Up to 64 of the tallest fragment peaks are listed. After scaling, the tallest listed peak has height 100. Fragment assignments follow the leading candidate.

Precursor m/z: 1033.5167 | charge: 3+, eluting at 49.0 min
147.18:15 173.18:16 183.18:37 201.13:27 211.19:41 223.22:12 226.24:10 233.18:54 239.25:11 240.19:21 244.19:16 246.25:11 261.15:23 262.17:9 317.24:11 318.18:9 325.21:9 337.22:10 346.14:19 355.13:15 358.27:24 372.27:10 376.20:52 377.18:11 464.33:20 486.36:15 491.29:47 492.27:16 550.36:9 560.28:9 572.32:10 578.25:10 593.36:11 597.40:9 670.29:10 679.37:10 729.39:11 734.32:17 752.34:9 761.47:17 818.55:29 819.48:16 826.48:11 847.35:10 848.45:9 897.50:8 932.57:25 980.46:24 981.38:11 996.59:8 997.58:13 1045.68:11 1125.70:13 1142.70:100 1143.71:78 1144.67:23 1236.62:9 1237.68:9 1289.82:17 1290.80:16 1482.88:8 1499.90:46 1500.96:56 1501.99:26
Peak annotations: 147.18 = y1 | 246.25 = y2 | 317.24 = y3 | 464.33 = y4 | 593.36 = y5 | 761.47 = y7 | 818.55 = y8 | 932.57 = y9 | 1045.68 = y10 | 1142.70 = y11 | 1289.82 = y12 | 1499.90 = y14 | 201.13 = b2 | 1125.70 = y11-NH3 | 1482.88 = y14-NH3 | 183.18 = b2-H2O | 173.18 = a2 | 819.48 = y8 13C | 1143.71 = y11 13C | 1290.80 = y12 13C
Top candidate: ISYPYDDSSSIDQKPLFPLNGPAEFAVK
Assignment confidence: 0.99
Monoisotopic mass: 3097.5284 Da
Precursor error: -0.1 ppm
Explained intensity: 41%
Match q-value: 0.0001
From protein: Apolipophorins (LOC408961, A0A7M7SQ18)
Taxon: Apis mellifera
Observed mass: 3097.528 Da

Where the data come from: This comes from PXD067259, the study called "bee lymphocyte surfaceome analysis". This sample is of Apis mellifera origin. Sample details: material: hemocytes; extract: cell-surface tryptic shaving peptides. enzyme=trypsin. Spectra were acquired by HCD fragmentation; the instrument was Orbitrap Exploris 240. Expect fragment mass errors of up to 0.5 m/z.